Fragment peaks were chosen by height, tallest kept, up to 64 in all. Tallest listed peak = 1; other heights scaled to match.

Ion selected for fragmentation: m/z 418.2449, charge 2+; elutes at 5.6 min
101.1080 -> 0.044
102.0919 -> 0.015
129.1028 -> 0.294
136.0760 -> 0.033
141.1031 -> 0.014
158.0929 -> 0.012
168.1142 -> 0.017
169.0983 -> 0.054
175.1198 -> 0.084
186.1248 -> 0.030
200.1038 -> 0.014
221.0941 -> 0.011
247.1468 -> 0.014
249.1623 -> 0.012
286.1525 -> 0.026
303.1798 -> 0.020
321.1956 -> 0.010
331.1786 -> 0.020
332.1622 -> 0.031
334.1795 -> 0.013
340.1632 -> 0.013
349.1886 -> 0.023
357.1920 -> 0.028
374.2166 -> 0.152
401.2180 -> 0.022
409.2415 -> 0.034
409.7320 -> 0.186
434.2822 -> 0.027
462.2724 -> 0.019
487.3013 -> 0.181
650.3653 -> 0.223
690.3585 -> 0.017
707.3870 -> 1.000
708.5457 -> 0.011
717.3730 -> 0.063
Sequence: KGYIAQR (99%)
Modifications: none
Monoisotopic mass: 834.4712 Da
Matched intensity: 83%
Protein: Small ribosomal subunit protein uS7 (rpsG, A0A8S0XVA0)
Location: 4-10
Taxon: Acididesulfobacillus acetoxydans
Stretches of unproven order: none
Peak annotations: 175.1198 is y1, 303.1798 is y2, 374.2166 is y3, 487.3013 is y4, 650.3653 is y5, 707.3870 is y6, 186.1248 is b2, 349.1886 is b3, 462.2724 is b4, 158.0929 is y1-NH3, 286.1525 is y2-NH3, 357.1920 is y3-NH3, 690.3585 is y6-NH3, 168.1142 is b2-H2O, 169.0983 is b2-NH3, 331.1786 is b3-H2O, 332.1622 is b3-NH3, 101.1080 is a1, 321.1956 is a3, 409.2415 is parent-H2O(2+), 409.7320 is parent-NH3(2+), 200.1038 is internal AQ, 221.0941 is internal GY, 334.1795 is internal GYI, 136.0760 is Imm-Y

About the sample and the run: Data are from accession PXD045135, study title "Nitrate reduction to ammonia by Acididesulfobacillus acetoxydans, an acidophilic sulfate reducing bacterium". Organism of origin: Acididesulfobacillus acetoxydans. Conditions of this sample: strain: DSM 29876; material: cells; medium: anoxic basal medium with glycerol and yeast extract; time: mid-exponential phase; treatment: nitrate as electron acceptor (20 mM nitrate). Proteolysis was carried out with trypsin. Instrument used: Orbitrap Exploris 480. Fragmentation used: HCD.